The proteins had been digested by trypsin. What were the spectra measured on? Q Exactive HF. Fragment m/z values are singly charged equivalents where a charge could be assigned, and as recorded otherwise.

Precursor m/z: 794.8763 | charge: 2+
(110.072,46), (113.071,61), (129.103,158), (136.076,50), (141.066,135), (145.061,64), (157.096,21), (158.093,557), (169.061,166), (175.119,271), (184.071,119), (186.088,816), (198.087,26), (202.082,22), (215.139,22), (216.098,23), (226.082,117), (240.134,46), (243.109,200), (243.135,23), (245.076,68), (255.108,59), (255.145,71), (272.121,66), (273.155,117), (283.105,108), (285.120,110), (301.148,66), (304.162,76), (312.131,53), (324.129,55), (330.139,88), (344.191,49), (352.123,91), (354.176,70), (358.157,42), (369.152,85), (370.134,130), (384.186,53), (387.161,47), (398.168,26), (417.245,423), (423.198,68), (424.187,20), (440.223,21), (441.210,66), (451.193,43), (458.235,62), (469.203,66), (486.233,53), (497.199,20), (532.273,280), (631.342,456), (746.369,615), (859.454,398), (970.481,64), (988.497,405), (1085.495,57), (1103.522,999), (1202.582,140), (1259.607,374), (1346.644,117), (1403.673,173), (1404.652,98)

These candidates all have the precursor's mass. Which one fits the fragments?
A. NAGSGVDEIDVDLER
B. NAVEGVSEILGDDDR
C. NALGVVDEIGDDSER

It's A: NAGSGVDEIDVDLER. Matched b and y ions by option: 18 for A, 3 for B and 4 for C.

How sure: 0.99
Peak identities:
1103.522	y9
186.088	b2
746.369	y6
158.093	a2
631.342	y5
417.245	y3
988.497	y8
859.454	y7
1259.607	y11
532.273	y4
175.119	y1
243.109	b3
1403.673	y13
169.061	b2-NH3
129.103	GV-CO internal
1202.582	y10
370.134	b5-NH3
184.071	GSG-H2O internal
226.082	b3-NH3
1346.644	y12
330.139	b4
369.152	b5-H2O
304.162	y2
245.076	DE internal
469.203	b6-NH3
145.061	GS internal
970.481	y8-H2O
458.235	a6
486.233	b6
312.131	b4-H2O
387.161	b5
198.087	AGS-H2O internal
243.135	EI internal
216.098	AGS internal
202.082	GSG internal
215.139	EI-CO internal
157.096	GV internal